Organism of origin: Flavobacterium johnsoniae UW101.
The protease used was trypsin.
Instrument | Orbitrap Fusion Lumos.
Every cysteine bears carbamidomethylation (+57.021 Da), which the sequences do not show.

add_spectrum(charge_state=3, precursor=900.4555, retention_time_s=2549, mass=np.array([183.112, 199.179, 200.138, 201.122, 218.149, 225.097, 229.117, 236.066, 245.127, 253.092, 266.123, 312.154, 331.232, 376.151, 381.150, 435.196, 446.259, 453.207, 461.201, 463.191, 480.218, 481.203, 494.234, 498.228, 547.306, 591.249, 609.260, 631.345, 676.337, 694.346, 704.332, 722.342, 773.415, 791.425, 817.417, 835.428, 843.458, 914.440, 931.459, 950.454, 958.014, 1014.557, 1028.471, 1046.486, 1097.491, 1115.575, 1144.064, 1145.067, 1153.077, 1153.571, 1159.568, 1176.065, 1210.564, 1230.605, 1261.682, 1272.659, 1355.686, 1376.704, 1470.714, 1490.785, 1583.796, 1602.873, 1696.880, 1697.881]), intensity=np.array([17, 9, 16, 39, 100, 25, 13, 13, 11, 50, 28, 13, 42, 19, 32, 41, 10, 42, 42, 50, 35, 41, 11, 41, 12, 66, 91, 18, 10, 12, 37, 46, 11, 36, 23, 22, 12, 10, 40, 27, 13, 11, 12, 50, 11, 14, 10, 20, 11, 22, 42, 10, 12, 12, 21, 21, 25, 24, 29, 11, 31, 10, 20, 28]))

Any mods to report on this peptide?
Yes, it has oxidation on M9.

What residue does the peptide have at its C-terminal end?
The residue is lysine (K).

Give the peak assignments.
200.138 (y2-H2O), 201.122 (a2), 218.149 (y2), 225.097 (int DH-CO), 229.117 (b2), 245.127 (int PF), 253.092 (int DH), 266.123 (int HQ), 331.232 (y3), 376.151 (int LDM(ox)), 381.150 (int DHQ), 446.259 (y4), 453.207 (a4), 461.201 (int PFTD), 463.191 (b4-H2O), 480.218 (int VDHQ), 481.203 (b4), 494.234 (int DHQI), 547.306 (y5), 591.249 (b5-H2O), 609.260 (b5), 631.345 (y11^2+), 694.346 (a6), 704.332 (b6-H2O), 722.342 (b6), 773.415 (y7-H2O), 791.425 (y7), 817.417 (b7-H2O), 835.428 (b7), 950.454 (b8), 1097.491 (b9), 1176.065 (b20-H2O^2+), 1210.564 (b10), 1261.682 (y11), 1376.704 (y12), 1602.873 (y14)

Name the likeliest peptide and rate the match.
EVDHQILDM(ox)LIDNTRVPFTDIAK, 0.99